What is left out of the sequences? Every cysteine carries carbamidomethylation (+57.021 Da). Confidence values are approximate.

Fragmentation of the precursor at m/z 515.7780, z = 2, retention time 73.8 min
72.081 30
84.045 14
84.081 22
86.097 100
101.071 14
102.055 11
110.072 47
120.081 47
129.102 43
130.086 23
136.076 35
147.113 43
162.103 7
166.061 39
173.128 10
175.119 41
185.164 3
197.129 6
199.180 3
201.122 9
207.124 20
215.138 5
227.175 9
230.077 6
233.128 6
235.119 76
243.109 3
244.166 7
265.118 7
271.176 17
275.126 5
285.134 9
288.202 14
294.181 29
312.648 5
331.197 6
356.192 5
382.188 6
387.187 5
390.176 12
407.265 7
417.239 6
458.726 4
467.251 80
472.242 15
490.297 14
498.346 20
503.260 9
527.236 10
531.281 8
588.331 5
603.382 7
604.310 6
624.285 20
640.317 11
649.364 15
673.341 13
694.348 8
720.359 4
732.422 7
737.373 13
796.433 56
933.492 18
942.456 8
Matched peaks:
147.113 → y1 +K
294.181 → y2 +F
407.265 → y3 +L
649.364 → y5 +NQ
796.433 → y6 +F
933.492 → y7 +H
467.251 → y7^2
235.119 → b2 +PH
382.188 → b3 +F
624.285 → b5 +NQ
312.648 → b5^2
737.373 → b6 +L
129.102 → y1-H2O
130.086 → y1-NH3
207.124 → a2
243.109 → internal-NQ
285.134 → internal-HF
356.192 → internal-NQL
390.176 → internal-FNQ
503.260 → internal-FNQL
527.236 → internal-HFNQ
84.045 → imm Q-NH3
84.081 → imm K-NH3
86.097 → imm L/I
101.071 → imm Q
110.072 → imm H
120.081 → imm F
Peptide candidates:
1. PHFNQLFK [0.99]
PTMs: none
Molecular formula: C50H71N13O11
Calculated monoisotopic mass: 1029.5396 Da
Error: +1.8 ppm
Matched intensity: 64%
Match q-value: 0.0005
Protein match: LIM domain and actin-binding protein 1 (LIMA1, Q9UHB6)
Residues: 440-447
Observed mass: 1029.541 Da
Residues whose order the peaks leave open: N4-Q5

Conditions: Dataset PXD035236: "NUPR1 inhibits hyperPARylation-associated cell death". Sample: Homo sapiens. Proteins were cut into peptides with trypsin. Instrument: Q Exactive Plus, HCD.